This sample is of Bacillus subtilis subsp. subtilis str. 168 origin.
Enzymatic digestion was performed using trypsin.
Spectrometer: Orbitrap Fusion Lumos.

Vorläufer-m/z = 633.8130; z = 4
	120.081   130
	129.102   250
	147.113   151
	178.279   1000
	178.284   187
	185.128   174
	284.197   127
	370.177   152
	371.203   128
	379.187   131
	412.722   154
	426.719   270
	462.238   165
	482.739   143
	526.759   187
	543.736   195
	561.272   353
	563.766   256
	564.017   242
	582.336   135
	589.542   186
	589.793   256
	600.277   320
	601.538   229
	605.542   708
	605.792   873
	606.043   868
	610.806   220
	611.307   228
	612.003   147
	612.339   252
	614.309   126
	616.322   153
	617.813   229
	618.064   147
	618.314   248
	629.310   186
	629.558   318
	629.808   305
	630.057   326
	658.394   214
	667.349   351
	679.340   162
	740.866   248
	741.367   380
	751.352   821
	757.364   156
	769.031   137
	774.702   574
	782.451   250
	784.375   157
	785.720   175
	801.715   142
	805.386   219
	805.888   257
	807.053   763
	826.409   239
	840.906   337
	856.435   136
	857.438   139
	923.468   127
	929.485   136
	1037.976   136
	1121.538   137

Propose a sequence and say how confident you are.
LPNRNEQAEM[+15.9949]LVSAHFDAFAQK
ID confidence: very high
Close rivals: none close

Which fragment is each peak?
147.113 = y1, 679.340 = y6, 826.409 = y7, 1121.538 = y10, 561.272 = y10(2+), 610.806 = y11(2+), 667.349 = y12(2+), 740.866 = y13(2+), 805.386 = y14(2+), 840.906 = y15(2+), 774.702 = y20(3+), 807.053 = y21(3+), 605.542 = y21(4+), 426.719 = b7(2+), 923.468 = b8, 462.238 = b8(2+), 526.759 = b9(2+), 600.277 = b10(2+), 129.102 = y1-18, 617.813 = precursor-64(4+), 629.310 = precursor-18(4+), 629.558 = precursor-17(4+), 120.081 = F immonium, 605.792 = y21(4+) M+1, 606.043 = y21(4+) M+2, 611.307 = y11(2+) M+1, 618.064 = precursor-64(4+) M+1, 618.314 = precursor-64(4+) M+2, 629.808 = precursor-17(4+) M+1, 630.057 = precursor-17(4+) M+2, 741.367 = y13(2+) M+1, 805.888 = y14(2+) M+1